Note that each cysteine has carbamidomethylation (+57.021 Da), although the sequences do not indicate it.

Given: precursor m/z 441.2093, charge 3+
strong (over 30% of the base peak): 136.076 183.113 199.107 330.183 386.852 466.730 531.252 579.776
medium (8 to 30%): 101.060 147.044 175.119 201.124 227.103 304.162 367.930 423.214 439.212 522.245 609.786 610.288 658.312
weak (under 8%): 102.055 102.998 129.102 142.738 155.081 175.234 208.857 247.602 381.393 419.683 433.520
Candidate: YPESADGSRPSR 99%
Modifications: none
Formula: C54H84N18O21
Precursor error: +0.2 ppm
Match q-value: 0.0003
Protein: Pre-mRNA-splicing regulator WTAP (TGGT1_212960B, S7UP41)
Location: 202-213
Residues whose order the peaks leave open: A5-D6, G7-S11
Identified fragments: 466.730 (y9++), 531.252 (y10++), 136.076 (imm. Y), 330.183 (y6++), 579.776 (y11++), 386.852 (y11+++), 199.107 (int. PE-CO), 227.103 (int. PE), 522.245 (y10-H2O++), 175.119 (y1), 423.214 (y8++), 102.055 (imm. E)

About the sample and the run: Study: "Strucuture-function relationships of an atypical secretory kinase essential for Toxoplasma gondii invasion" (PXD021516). Organism of origin: Toxoplasma gondii GT1. The sample was digested using trypsin. Instrument for these spectra: Q Exactive Plus.